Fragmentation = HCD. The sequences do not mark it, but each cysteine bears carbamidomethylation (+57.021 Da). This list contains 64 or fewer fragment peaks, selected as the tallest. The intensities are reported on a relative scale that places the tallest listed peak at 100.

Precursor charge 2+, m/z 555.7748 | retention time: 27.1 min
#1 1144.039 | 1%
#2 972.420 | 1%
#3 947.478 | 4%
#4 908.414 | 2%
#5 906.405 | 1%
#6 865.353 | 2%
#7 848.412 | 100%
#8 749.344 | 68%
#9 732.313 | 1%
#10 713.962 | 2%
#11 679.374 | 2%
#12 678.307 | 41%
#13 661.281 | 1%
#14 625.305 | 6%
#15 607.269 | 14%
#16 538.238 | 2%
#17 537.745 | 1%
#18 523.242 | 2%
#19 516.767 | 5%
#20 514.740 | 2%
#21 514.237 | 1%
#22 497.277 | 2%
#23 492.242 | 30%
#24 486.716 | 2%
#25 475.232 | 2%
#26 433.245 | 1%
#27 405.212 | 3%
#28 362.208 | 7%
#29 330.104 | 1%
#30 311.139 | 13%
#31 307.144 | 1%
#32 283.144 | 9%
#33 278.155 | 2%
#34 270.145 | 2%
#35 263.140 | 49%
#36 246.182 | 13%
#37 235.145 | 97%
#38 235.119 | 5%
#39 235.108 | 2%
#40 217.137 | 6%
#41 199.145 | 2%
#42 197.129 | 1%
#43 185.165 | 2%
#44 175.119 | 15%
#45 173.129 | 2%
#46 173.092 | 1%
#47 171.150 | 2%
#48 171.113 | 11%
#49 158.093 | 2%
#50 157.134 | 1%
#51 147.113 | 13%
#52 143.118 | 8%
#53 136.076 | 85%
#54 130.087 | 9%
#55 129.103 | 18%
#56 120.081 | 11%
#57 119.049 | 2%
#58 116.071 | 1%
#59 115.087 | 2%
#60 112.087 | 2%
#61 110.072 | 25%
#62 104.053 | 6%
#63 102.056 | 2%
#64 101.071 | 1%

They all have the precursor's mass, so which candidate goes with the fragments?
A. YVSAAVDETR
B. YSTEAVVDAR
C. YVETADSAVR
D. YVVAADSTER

Answer D: YVVAADSTER. Match counts for b and y ions: 6 for A, 2 for B, 4 for C and 11 for D.

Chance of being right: 0.99
Assignments:
y(8) 848.412
a(2) 235.145
immonium Y 136.076
y(7) 749.344
b(2) 263.140
y(6) 678.307
y(4) 492.242
y(1) 175.119
y(5) 607.269
int VA 171.113
int VA-CO 143.118
b(3) 362.208
y(9) 947.478
y(3) 405.212
y(1)-NH3 158.093
int VV 199.145
immonium R-NH3 112.087
int VV-CO 171.150
immonium E 102.056
y(7)-NH3 732.313
y(6)-NH3 661.281
b(4) 433.245